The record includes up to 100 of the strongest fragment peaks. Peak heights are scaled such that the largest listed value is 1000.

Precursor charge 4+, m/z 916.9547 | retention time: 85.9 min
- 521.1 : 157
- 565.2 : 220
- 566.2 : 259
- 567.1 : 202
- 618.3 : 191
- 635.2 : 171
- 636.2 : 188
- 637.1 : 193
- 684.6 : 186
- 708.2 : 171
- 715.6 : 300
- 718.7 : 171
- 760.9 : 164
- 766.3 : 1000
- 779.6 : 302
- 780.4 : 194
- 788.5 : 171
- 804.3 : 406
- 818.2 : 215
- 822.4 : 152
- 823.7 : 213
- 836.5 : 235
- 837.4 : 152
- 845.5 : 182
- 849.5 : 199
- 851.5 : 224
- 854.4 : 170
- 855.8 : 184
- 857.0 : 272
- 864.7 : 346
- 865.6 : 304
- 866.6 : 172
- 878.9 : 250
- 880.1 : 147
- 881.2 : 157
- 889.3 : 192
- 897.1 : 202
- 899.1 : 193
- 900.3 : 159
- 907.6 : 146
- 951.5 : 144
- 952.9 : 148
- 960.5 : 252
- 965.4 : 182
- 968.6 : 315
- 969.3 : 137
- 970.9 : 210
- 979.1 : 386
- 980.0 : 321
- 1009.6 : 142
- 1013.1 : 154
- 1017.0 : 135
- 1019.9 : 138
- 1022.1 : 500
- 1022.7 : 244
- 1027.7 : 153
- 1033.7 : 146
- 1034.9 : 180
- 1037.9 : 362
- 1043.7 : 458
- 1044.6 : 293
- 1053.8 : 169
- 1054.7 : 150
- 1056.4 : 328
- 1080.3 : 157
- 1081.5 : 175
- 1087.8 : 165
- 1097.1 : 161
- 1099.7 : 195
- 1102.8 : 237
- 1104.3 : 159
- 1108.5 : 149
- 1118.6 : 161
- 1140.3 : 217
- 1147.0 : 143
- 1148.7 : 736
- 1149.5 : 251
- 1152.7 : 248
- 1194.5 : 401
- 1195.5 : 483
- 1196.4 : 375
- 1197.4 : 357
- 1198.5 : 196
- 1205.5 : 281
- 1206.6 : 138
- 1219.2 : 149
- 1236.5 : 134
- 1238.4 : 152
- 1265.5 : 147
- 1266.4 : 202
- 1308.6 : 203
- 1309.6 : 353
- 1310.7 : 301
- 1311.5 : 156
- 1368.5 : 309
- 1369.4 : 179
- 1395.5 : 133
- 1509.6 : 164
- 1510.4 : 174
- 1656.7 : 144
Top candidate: GMNALHVLEMSANPLENNGIEPGAFEGVTVFHIR with an M+1 precursor, 25%; GMNALHVLEMSANPLENN(deam)GIEPGAFEGVTVFHIR, 15%; GMN(deam)ALHVLEMSANPLENNGIEPGAFEGVTVFHIR, 10%; GMNALHVLEMSAN(deam)PLENNGIEPGAFEGVTVFHIR, 10%; another sequence or form, 40%
Precursor neutral mass: 3663.790 Da (M+1 peak)
Explained peaks, taking the likeliest candidate: 715.6 y13(2+), 979.1 y18(2+), 1043.7 y19(2+), 1148.7 y21(2+), 766.3 y21(3+), 804.3 y22(3+), 836.5 b8, 965.4 b9, 968.6 b18(2+), 1195.5 b23(2+), 854.4 b16(2+) or y7-NH3, 1368.5 b13 or b26(2+), 837.4 b8 M+1

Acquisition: Cleaved with trypsin. The experiment used CID for fragmentation. Fragments were measured at unit resolution, so match them within 0.5 m/z.